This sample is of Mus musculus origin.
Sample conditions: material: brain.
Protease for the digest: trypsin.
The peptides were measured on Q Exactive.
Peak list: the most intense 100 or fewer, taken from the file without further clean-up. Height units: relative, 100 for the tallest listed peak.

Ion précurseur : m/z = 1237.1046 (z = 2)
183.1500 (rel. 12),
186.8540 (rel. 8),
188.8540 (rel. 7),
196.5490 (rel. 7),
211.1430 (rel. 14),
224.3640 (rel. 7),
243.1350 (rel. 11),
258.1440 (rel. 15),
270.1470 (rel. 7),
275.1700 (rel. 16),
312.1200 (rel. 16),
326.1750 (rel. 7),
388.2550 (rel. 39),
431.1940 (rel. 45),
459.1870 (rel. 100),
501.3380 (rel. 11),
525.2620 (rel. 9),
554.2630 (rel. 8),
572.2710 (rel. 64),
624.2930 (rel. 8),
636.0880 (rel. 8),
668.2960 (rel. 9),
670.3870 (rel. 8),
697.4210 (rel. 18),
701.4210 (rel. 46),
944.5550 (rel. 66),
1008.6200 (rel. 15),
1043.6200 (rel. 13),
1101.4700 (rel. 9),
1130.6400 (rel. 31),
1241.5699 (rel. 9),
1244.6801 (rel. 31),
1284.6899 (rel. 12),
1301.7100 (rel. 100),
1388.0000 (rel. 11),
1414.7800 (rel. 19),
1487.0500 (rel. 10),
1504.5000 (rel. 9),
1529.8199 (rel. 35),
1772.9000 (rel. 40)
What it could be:
1) (-17.03)-QEAFLENEDLGNSVGSVEALLQK | 99%
Monoisotopic mass: 2472.2020 Da
Mass error: -3.0 ppm
Matched intensity: 79%
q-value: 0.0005
Source protein: Spectrin alpha chain, erythrocytic 1 (Spta1, P08032)
Position in protein: 493-515
Protein's organism: Mus musculus
Precursor neutral mass: 2472.195 Da
Fragment assignments:
459.1870,b4
1301.7100,y13
944.5550,y9
572.2710,b5
701.4210,y6
431.1940,a4
1772.9000,y17
388.2550,y3
1529.8199,y15
1130.6400,y11
1244.6801,y12
1414.7800,y14
275.1700,y2
312.1200,b3
258.1440,y2-NH3
1043.6200,y10
1284.6899,y13-NH3
243.1350,int(LE)
501.3380,y4
554.2630,b5-H2O